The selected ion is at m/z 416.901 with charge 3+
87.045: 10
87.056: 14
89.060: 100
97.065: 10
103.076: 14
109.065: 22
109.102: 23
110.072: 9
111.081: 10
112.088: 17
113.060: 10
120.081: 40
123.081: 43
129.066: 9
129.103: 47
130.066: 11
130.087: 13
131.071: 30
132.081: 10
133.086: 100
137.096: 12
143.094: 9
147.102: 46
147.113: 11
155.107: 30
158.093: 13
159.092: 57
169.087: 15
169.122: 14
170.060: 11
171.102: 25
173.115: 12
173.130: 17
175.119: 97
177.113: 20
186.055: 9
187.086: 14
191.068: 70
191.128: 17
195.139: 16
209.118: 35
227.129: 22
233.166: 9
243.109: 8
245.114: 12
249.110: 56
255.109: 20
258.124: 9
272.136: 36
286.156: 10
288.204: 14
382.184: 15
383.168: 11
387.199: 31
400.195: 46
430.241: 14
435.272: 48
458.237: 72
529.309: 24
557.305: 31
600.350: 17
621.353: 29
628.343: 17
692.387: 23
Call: RTEAVAWFLR (confidence 99%)
Elemental formula: C58H89N17O14
Calculated monoisotopic mass: 1247.6775 Da
Species: Nitrospira moscoviensis
Neutral mass: 1247.681 Da
Peak labels: R-NH3 immonium 112.088; F immonium 120.081; y1-NH3+ 158.093; W immonium 159.092; y1+ 175.119; y2+ 288.204; b3+ 387.199; a4+ 430.241; y3+ 435.272; b4+ 458.237; a5+ 529.309; b5+ 557.305; a6+ 600.350; y4+ 621.353; b6+ 628.343; y5+ 692.387

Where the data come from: The biological material was derived from Nitrospira moscoviensis. Sample conditions: strain: M-1; genome: NZ_CP011801.1; material: cells; medium: NOB mineral salts medium with nitrite; setting: membrane bioreactor, steady state; extract: membrane protein fraction (DDM solubilised). Protease for the digest: trypsin. Measurements were performed with Q Exactive as the instrument.